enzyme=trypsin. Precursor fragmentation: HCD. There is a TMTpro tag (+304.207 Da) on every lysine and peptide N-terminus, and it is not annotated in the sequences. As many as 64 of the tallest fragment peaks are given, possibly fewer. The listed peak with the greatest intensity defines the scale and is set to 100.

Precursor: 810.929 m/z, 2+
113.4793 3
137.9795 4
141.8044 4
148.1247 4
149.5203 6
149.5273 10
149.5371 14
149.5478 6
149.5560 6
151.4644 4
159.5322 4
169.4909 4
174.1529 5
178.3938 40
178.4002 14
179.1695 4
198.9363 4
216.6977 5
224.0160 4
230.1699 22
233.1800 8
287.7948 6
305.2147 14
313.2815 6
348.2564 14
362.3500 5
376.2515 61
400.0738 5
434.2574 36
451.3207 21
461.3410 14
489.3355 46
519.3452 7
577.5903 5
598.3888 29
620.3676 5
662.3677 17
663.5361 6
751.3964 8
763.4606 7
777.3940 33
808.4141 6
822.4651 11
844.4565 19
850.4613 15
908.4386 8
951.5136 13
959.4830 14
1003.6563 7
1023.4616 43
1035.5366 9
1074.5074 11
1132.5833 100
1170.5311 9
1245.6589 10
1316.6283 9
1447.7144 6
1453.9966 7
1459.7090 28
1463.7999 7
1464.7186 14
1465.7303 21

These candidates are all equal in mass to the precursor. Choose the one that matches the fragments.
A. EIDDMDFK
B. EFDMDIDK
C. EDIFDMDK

A (EIDDMDFK).

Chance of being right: 99%
Annotated peaks: 451.32 y1, 598.39 y2, 844.46 y4, 959.48 y5, 1074.51 y6, 434.26 b1, 662.37 b3, 777.39 b4, 908.44 b5, 1023.46 b6, 1170.53 b7, 519.35 a2, 305.21 tag ion